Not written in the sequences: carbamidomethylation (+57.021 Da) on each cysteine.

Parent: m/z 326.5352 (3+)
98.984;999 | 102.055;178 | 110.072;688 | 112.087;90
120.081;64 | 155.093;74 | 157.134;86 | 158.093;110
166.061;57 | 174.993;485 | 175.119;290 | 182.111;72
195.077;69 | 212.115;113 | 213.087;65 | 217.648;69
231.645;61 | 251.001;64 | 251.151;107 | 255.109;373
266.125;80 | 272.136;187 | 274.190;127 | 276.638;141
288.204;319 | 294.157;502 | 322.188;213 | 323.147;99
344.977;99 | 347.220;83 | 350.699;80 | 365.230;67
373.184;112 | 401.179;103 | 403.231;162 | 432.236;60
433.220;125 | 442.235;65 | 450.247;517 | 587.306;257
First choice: HKVPLDLR
Confidence in the match: high
Could also be: n/a
Elemental formula: C44H76N14O11 | Calculated mass: 976.5818 Da | Explained intensity: 25% | Measured neutral mass: 976.584 Da
Fragment annotation: imm H (110.072), imm R-NH3 (112.087), y1-NH3 (158.093), y1 (175.119), b4++ (231.645), y2 (288.204), b3-H2O (347.220), b3 (365.230), y3 (403.231)

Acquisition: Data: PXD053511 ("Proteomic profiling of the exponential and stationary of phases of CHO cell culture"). Organism(s): Cricetulus griseus. A non-antibody-producing CHO-K1GS cell line was grown in shake flasks to compare the proteome of exponential and stationary growth phases. Cells were harvested at 96 h (exponential, n = 4 flasks) and at 168 h (stationary, n = 4 flasks) after seeding. Sample details: strain: CHO-K1GS (non-antibody producing); material: cell pellet; medium: CD FortiCHO with 4 mM L-glutamine; treatment: cycloheximide before harvest; dose: 100 µg/ml for 5 min; time: 96 h (exponential phase). Digestion: trypsin. MS/MS on Orbitrap Eclipse, fragmentation by HCD.